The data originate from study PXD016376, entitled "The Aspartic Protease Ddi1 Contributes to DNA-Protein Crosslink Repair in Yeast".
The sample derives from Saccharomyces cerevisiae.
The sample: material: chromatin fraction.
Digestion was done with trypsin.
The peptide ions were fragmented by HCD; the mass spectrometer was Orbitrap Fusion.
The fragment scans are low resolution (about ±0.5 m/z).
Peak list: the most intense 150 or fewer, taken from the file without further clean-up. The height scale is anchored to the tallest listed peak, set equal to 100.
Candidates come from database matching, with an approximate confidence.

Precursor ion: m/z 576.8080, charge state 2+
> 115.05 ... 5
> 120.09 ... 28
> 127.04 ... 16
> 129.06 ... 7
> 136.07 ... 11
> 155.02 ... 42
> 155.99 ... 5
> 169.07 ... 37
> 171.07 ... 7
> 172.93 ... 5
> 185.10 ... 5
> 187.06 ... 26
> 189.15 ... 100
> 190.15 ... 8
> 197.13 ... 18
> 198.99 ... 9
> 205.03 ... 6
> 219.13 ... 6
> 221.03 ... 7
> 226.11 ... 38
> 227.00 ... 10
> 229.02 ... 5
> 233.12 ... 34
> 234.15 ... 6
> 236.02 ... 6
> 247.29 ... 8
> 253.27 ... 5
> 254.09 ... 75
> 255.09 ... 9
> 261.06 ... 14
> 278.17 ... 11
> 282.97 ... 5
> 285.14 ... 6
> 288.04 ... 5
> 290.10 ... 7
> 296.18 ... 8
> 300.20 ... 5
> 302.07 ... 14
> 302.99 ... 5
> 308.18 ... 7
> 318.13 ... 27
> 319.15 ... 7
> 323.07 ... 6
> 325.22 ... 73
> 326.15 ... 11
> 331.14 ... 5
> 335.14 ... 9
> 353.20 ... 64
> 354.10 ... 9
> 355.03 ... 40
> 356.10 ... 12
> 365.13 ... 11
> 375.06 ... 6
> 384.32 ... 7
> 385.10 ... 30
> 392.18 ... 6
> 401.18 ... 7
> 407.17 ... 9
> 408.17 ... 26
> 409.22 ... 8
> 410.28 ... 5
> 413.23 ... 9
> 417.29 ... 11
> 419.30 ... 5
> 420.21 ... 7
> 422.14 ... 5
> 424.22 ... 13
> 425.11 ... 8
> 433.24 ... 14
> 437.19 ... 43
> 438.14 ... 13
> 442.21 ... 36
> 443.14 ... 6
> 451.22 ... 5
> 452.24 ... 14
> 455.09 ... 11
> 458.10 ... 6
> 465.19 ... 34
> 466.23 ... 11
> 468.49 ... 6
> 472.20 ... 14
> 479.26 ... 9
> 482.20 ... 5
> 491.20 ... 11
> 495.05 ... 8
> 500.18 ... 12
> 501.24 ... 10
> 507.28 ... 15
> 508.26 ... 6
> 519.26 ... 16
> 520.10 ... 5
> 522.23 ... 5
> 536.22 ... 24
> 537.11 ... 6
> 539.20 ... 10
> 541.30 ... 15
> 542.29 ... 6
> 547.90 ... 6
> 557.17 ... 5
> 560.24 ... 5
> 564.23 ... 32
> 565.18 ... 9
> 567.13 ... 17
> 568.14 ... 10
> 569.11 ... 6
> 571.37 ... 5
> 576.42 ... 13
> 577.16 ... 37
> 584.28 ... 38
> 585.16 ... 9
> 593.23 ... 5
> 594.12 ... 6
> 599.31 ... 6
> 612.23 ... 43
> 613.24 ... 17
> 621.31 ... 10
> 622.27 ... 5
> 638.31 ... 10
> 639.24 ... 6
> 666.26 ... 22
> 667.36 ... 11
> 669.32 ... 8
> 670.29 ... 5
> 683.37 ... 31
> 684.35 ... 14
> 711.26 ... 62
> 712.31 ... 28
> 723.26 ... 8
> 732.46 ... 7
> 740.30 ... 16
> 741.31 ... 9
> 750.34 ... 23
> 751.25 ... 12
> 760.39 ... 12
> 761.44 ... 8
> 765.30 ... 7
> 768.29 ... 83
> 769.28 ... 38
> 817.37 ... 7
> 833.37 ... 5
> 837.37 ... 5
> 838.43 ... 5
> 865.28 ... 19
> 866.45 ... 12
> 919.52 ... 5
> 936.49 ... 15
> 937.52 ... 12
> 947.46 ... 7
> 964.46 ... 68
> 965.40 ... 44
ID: FGPYFVGPVVA, firm
Mods: none
Formula: C59H81N11O13
Theoretical neutral mass: 1151.6015 Da
Mass error: -0.1 ppm
Matched intensity: 34%
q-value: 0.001
Protein match: Proteasome subunit beta type-3 (PUP3, P25451)
Protein positions: 100-110
Organism: Saccharomyces cerevisiae
Observed mass: 1151.601 Da
Marked peaks: 189.15 y2; 768.29 b7; 964.46 b9; 711.26 b6; 965.40 b9 M+1; 437.19 a4; 612.23 b5; 769.28 b7 M+1; 442.21 y5; 465.19 b4; 385.10 y4; 712.31 b6 M+1; 187.06 b2-H2O; 750.34 b7-H2O; 865.28 b8; 613.24 b5 M+1; 541.30 y6; 302.07 b3; 751.25 b7-H2O M+1; 866.45 b8 M+1; 136.07 Imm-Y; 466.23 b4 M+1; 171.07 y2-H2O; 542.29 y6 M+1; 205.03 b2; 443.14 y5 M+1; 288.04 y3